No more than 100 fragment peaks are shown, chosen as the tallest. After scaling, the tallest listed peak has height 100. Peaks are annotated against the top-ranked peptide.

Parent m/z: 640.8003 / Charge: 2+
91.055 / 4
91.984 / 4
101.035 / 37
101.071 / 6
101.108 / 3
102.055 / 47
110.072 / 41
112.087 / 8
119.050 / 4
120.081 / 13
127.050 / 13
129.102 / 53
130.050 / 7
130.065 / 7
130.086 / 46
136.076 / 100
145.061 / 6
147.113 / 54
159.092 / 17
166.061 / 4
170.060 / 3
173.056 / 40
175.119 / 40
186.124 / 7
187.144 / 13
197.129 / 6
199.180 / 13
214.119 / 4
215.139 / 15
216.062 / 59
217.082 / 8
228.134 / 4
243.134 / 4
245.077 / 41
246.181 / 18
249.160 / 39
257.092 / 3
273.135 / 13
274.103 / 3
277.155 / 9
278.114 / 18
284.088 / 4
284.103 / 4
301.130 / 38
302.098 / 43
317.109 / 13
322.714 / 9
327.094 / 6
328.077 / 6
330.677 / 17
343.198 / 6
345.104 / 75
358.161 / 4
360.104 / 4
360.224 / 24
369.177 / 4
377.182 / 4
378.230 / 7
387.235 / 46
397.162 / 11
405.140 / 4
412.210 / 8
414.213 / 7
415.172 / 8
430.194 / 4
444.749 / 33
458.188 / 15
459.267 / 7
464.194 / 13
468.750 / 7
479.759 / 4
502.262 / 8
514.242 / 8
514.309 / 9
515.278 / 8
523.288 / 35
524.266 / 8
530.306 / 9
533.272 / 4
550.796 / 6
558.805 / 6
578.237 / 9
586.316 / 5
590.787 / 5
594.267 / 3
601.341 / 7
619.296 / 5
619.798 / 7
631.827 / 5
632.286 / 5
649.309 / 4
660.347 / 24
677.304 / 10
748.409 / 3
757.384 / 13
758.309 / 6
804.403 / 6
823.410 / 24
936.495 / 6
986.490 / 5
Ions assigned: 101.035 (b1), 101.108 (immonium K), 102.055 (immonium E), 110.072 (immonium H), 129.102 (y1-H2O), 130.086 (y1-NH3), 136.076 (immonium Y), 147.113 (y1), 186.124 (int. NV-CO), 214.119 (int. NV), 215.139 (int. EI-CO), 216.062 (b2), 217.082 (int. DE-CO), 243.134 (int. EI), 245.077 (int. DE), 246.181 (y2), 249.160 (int. IY-CO), 273.135 (int. YH-CO), 277.155 (int. IY), 278.114 (int. YN), 301.130 (int. YH), 317.109 (a3), 327.094 (b3-H2O), 330.677 (y5^2), 343.198 (y3-NH3), 345.104 (b3), 358.161 (int. DEI), 360.224 (y3), 377.182 (int. YNV), 412.210 (y6^2), 414.213 (int. IYH), 415.172 (int. HYN), 430.194 (a4), 458.188 (b4), 464.194 (int. YHY), 468.750 (y7^2), 514.242 (int. HYNV), 523.288 (y4), 524.266 (y8-H2O^2), 533.272 (y8^2), 578.237 (int. YHYN), 590.787 (y9^2), 632.286 (prec-NH3^2), 660.347 (y5), 758.309 (b6), 823.410 (y6), 936.495 (y7)
ID: (carb)-GDEIYHYNVK
Est. probability: 85%
Next best: none of these, 15%
Precursor mass error: +2.1 ppm; Share of listed intensity explained: 65%; Bonds covered: 9 of 9; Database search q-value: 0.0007

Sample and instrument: The protease here was trypsin. These are HCD spectra acquired on Q Exactive.